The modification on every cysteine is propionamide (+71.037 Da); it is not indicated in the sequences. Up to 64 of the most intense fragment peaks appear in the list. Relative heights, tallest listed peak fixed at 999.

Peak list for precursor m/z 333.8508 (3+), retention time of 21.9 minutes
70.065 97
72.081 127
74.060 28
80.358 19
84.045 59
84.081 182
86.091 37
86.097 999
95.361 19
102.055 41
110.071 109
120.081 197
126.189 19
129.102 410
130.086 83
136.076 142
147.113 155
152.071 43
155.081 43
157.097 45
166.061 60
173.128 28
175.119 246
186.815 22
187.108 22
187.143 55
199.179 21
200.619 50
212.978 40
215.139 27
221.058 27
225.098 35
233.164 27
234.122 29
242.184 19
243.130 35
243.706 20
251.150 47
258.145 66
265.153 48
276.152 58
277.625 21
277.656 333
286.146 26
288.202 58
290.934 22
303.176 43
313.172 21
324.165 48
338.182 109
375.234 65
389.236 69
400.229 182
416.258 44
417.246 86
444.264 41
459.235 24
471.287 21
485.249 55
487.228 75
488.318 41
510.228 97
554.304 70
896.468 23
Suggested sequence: HSVYIPQR (95%)
Modifications: none | Elemental formula: C45H70N14O12 | Share of listed intensity explained: 42% | Backbone bonds with an ion: 6 of 7 | From protein: Receptor for retinol uptake STRA6 (STRA6, Q0V8E7) | Location: 282-289 | Precursor neutral mass: 998.531 Da
Peak assignments: Imm-P at 70.065 | Imm-V at 72.081 | Imm-Q-NH3 at 84.045 | Imm-L/I at 86.097 | Imm-H at 110.071 | Imm-Y at 136.076 | y1 at 175.119 | int SV at 187.108 | y3^2 at 200.619 | b2 at 225.098 | y2 at 303.176 | b3 at 324.165 | y3 at 400.229 | a4 at 459.235 | b4 at 487.228

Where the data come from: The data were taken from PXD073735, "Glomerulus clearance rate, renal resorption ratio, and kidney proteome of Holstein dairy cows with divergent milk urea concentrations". Species: Bos taurus. The proteins had been digested by trypsin. The mass spectrometer was Q Exactive HF.